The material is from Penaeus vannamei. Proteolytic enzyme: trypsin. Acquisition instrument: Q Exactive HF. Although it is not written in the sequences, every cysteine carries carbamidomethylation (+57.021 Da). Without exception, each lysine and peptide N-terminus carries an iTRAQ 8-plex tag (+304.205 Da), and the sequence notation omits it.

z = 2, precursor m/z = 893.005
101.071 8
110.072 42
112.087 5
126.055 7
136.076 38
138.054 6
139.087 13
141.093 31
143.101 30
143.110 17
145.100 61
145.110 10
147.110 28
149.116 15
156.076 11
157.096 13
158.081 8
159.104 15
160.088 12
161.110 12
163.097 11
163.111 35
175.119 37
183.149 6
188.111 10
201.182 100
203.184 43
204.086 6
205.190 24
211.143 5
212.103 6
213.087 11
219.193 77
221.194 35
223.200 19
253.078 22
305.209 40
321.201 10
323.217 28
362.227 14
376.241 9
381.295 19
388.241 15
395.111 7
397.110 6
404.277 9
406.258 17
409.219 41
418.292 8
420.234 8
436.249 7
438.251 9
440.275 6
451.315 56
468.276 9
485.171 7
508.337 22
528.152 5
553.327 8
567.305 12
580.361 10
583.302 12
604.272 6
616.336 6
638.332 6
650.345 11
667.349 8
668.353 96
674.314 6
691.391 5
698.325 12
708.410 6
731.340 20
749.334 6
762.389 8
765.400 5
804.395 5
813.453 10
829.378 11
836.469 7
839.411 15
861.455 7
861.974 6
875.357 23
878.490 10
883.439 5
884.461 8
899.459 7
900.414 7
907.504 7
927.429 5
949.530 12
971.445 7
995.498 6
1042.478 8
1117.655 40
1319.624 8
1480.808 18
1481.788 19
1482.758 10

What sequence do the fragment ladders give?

The precursor sits at m/z 893.005 with charge 2+, so the neutral mass is 1783.995 Da.

In the y series, reading runs from the C-terminus and begins at water plus a proton (19.018):
y1 451.315: +432.297 = K(+304.21)
y2 580.361: +129.046 = E
y3 708.410: +128.049 = Q
y4 836.469: +128.059 = Q
y5 907.504: +71.035 = A
y7 1117.655: +210.151 = a gap consistent with L/I + P
Last y -> MH+ (whole peptide): 667.35 = a stretch that the mass alone does not identify

Starting from a proton (1.007), the b series reads from the N-terminus:
b1 406.258: +405.251 = T with the terminal +304.21
b2 553.327: +147.069 = F
b3 668.353: +115.026 = D
b4 765.400: +97.047 = P
b5 878.490: +113.090 = L/I
b6 949.530: +71.040 = A

Assigned peptide TFDPLAQQEK, theoretical mass 1783.993 Da. The steps do not tell L from I, so the letters chosen there are not shown by the ladders.

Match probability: 99%
Ion assignments: Q immonium 101.071 | cleaved tag 305.209 | b1+ 406.258 | y1+ 451.315 | b2+ 553.327 | y2+ 580.361 | b3-H2O+ 650.345 | b3+ 668.353 | y3-NH3+ 691.391 | y3+ 708.410 | b4+ 765.400 | y4+ 836.469 | b5+ 878.490 | y5+ 907.504 | b6+ 949.530 | y7+ 1117.655